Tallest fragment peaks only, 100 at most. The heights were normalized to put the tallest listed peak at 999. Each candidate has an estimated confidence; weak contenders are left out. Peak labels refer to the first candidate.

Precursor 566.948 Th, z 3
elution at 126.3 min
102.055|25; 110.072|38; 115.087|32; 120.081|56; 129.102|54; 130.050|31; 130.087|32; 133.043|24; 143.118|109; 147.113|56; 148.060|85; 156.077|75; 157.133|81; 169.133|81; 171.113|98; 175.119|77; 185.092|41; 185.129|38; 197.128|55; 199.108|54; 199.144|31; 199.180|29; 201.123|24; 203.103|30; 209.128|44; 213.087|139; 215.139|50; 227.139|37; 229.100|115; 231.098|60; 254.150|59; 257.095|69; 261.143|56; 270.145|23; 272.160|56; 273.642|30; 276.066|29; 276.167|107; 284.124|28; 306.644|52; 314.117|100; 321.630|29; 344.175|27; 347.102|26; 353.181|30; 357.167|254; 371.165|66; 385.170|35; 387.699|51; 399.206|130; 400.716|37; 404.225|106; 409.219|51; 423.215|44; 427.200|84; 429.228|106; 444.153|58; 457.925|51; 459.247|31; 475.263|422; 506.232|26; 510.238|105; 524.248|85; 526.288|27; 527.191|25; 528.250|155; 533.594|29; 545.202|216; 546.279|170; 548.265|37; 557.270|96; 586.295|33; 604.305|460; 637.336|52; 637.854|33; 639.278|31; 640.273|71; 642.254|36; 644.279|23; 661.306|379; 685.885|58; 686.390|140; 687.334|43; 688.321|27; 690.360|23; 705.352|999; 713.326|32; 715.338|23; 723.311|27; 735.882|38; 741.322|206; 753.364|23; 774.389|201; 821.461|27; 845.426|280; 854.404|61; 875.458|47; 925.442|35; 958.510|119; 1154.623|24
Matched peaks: y1 +H at 156.077, y3 +FR at 459.247, y4 +S at 546.279, y4(2+) at 273.642, y5 +D at 661.306, y6 +I at 774.389, y6(2+) at 387.699, y7 +A at 845.426, y7(2+) at 423.215, y8 +I at 958.510, y10 +PV at 1154.623, b2 +TP at 199.108, b3 +A at 270.145, b4 +D at 385.170, b5 +C[Carbamidomethyl] at 545.202, b6 +P at 642.254, b7 +V at 741.322, b8 +I at 854.404, b9 +A at 925.442, y5-NH3 at 644.279, b5-H2O at 527.191, b7-H2O at 723.311, a2 at 171.113, a7 at 713.326, PAD internal at 284.124, ADC[Carbamidomethyl] internal at 347.102, PADC[Carbamidomethyl] internal at 444.153, DSFR internal at 506.232, PADC[Carbamidomethyl]PV internal at 640.273, H immonium at 110.072, F immonium at 120.081, C(cam) immonium at 133.043
Candidate sequences:
1. TPADC[Carbamidomethyl]PVIAIDSFRH [0.99]
Mods: carbamidomethylation on C5
Elemental formula: C74H115N21O23S
Bond coverage: 12 of 14
From protein: Endoplasmic reticulum resident protein 44 (ERP44, Q9BS26)
Organism: Homo sapiens
Measured neutral mass: 1697.822 Da

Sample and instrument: Sample source (organism): Homo sapiens. Sample details: method: Q Exactive, LC-MS/MS. Fragmentation type: HCD.